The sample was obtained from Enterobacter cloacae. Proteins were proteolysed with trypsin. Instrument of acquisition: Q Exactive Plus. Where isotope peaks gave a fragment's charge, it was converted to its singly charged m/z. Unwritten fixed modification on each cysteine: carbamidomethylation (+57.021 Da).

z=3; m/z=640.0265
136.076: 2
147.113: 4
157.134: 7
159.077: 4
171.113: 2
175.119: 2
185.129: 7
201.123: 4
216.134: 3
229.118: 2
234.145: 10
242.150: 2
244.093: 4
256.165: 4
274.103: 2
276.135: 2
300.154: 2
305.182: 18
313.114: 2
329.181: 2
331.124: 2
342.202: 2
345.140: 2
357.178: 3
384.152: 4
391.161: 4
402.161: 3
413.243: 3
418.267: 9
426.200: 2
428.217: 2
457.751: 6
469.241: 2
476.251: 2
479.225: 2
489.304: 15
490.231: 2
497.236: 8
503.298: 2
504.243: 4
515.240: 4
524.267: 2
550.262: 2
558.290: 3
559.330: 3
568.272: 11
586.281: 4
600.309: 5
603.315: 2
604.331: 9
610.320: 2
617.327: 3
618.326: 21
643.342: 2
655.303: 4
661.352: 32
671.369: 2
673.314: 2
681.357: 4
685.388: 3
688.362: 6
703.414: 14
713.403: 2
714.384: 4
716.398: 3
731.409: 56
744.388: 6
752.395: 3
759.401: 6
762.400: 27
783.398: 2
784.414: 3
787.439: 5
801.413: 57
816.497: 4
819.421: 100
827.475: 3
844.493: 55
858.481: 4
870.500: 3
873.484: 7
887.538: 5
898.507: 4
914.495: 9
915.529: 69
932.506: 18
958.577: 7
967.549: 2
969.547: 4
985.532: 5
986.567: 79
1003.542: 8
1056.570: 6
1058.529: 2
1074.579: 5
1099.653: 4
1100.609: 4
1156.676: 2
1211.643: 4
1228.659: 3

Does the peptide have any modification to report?
Negative.

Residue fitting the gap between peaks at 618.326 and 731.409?
The gap comes to 113.083. The residue that fits is leucine or isoleucine (L/I), residue mass 113.084.

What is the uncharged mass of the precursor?
Using (m/z − 1.00728) × 3, the mass is 1917.058 Da.

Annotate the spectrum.
  147.113 y1 +K
  234.145 y2 +S
  305.182 y3 +A
  418.267 y4 +L
  489.304 y5 +A
  604.331 y6 +D
  661.352 y7 +G
  762.400 y8 +T
  819.421 y9 +G
  932.506 y10 +L
  1003.542 y11 +A
  1074.579 y12 +A
  503.298 b4
  618.326 b5 +D
  731.409 b6 +I
  844.493 b7 +L
  915.529 b8 +A
  986.567 b9 +A
  1099.653 b10 +L
  1156.676 b11 +G
  216.134 y2-H2O
  201.123 y4-NH3^2+
  643.342 y7-H2O
  744.388 y8-H2O
  801.413 y9-H2O
  914.495 y10-H2O
  457.751 y10-H2O^2+
  985.532 y11-H2O
  1056.570 y12-H2O
  600.309 b5-H2O
  713.403 b6-H2O
  714.384 b6-NH3
  898.507 b8-NH3
  969.547 b9-NH3
  703.414 a6
  816.497 a7
  887.538 a8
  958.577 a9
  157.134 int LA-CO
  159.077 int GT
  171.113 int LG
  185.129 int LA
  229.118 int DI
  242.150 int ALG
  244.093 int QD
  256.165 int LAA
  274.103 int TGD
  276.135 int FQ
  300.154 int DAL
  329.181 int LGTG
  331.124 int GTGD
  342.202 int DIL
  345.140 int TGDA
  357.178 int QDI
  391.161 int FQD
  413.243 int DILA
  490.231 int VFQD
  504.243 int FQDI

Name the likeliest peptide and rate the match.
KVFQDILAALGTGDALASK
Conf.: 99%
Could also be: n/a

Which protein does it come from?
Co-chaperone YbbN (HWQ14_21985, A0A7H8UN95), residues 256 to 274.

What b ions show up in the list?
b4, b5, b6, b7, b8, b9, b10 and b11.